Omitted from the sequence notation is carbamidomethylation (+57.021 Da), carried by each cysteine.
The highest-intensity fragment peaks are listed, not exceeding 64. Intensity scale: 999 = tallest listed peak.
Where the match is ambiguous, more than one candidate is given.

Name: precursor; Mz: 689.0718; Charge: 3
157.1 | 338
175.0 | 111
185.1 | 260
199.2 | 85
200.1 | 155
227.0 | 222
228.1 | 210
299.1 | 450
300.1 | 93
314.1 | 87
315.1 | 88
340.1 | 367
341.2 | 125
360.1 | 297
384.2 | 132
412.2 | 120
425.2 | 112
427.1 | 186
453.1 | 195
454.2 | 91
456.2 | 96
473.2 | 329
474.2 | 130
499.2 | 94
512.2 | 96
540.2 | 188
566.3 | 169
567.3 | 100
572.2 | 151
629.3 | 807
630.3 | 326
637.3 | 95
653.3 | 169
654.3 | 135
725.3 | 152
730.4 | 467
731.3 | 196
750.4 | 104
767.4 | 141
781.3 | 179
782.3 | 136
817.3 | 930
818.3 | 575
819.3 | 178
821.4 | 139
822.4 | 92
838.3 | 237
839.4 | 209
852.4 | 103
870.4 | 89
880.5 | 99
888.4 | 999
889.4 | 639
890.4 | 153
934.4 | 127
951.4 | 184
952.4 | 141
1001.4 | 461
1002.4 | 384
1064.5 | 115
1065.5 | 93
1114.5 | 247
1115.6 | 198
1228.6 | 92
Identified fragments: 888.4 (y9); 817.3 (y8); 629.3 (y6); 889.4 (y9 iso1); 818.3 (y8 iso1); 730.4 (y7); 1001.4 (y10); 299.1 (b3); 157.1 (a2); 473.2 (y4); 630.3 (y6 iso1); 360.1 (y3); 185.1 (b2); 1114.5 (y11); 838.3 (b8); 1115.6 (y11 iso1); 731.3 (y7 iso1); 951.4 (b9); 725.3 (b7); 572.2 (y5); 952.4 (b9 iso1); 821.4 (b8-17); 384.2 (a4); 474.2 (y4 iso1); 934.4 (b9-17); 412.2 (b4); 1064.5 (b10); 175.0 (y1); 456.2 (y4-17); 499.2 (b5); 1065.5 (b10 iso1); 822.4 (b8-17 iso1); 870.4 (y9-18); 315.1 (y6^2+)
Top hit: ALNISPELILLASTGVIGQR [almost certain]
PTMs: none | Calculated mass: 2064.1943 Da | Mass error: -0.3 ppm | Share of listed intensity explained: 68% | Bonds covered: 16 of 19 | Protein: Arginine biosynthesis bifunctional protein ArgJ (argJ, Q11AB4) | Species: Trichodesmium erythraeum | Order not shown by the fragments: A1-L2, P6-E7, G18-Q19

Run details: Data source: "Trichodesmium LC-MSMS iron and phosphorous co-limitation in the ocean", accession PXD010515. Sample source (organism): Trichodesmium erythraeum IMS101. The sample: strain: IMS101. Digest: trypsin. MS/MS acquired on Orbitrap Fusion. Expect fragment mass errors of up to 0.5 m/z.